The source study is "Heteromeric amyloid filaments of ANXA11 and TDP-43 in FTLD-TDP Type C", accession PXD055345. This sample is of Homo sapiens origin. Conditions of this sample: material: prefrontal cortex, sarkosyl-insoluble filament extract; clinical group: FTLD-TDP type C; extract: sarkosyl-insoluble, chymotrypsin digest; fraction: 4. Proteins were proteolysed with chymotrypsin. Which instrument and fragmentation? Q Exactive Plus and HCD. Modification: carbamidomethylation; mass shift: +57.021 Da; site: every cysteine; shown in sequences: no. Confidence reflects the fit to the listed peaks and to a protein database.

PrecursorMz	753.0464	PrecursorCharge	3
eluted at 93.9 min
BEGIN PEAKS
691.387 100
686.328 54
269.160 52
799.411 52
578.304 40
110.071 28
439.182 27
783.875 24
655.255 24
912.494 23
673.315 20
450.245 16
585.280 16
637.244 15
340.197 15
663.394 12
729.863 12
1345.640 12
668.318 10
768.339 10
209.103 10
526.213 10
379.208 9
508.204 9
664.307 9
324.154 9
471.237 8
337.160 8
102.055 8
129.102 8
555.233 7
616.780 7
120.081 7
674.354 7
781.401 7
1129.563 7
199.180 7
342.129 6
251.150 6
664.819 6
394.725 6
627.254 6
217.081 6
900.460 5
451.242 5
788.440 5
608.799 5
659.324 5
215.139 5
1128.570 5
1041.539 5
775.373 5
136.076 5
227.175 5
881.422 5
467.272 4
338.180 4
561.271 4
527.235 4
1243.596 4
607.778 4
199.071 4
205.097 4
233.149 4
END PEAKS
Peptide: IQHAQIPPEDSEIITNMAHL 0.99
PTMs: none; Theoretical neutral mass: 2256.1209 Da; Precursor error: -1.5 ppm; Cleavages seen: 15 of 19; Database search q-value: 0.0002; Protein's organism: Homo sapiens; Measured neutral mass: 2256.117 Da; Order not fixed by the main ion series: I1-H3, P8-E9, H19-L20
Fragment annotation:
BEGIN PEAKS
691.387 100 "b6"
686.328 54 "y6"
269.160 52 "y2"
799.411 52 "y7"
578.304 40 "b5"
110.071 28 "imm H"
439.182 27 "int(PPED)"
783.875 24 "y14^2"
655.255 24 "int(PPEDSE)"
912.494 23 "y8"
673.315 20 "b12^2"
450.245 16 "b4"
585.280 16 "y5"
637.244 15 "?"
340.197 15 "y3"
663.394 12 "a6"
729.863 12 "b13^2"
1345.640 12 "b12"
668.318 10 "y6-18"
768.339 10 "?"
209.103 10 "int(HA)"
526.213 10 "int(PPEDS)"
379.208 9 "b3"
508.204 9 "?"
664.307 9 "?"
324.154 9 "int(PPE)"
471.237 8 "y4"
337.160 8 "int(QHA)"
102.055 8 "imm E"
129.102 8 "?"
555.233 7 "?"
616.780 7 "?"
120.081 7 "?"
674.354 7 "b6-17"
781.401 7 "y7-18"
1129.563 7 "b10"
199.180 7 "int(II-28)"
342.129 6 "int(PED)"
251.150 6 "y2-18"
664.819 6 "?"
394.725 6 "b7^2"
627.254 6 "?"
217.081 6 "int(SE)"
900.460 5 "?"
451.242 5 "?"
788.440 5 "b7"
608.799 5 "b11^2"
659.324 5 "?"
215.139 5 "int(IT)"
1128.570 5 "y10"
1041.539 5 "y9"
775.373 5 "?"
136.076 5 "?"
227.175 5 "int(II)"
881.422 5 "?"
467.272 4 "?"
338.180 4 "?"
561.271 4 "?"
527.235 4 "?"
1243.596 4 "y11"
607.778 4 "?"
199.071 4 "int(SE-18)"
205.097 4 "?"
233.149 4 "?"
END PEAKS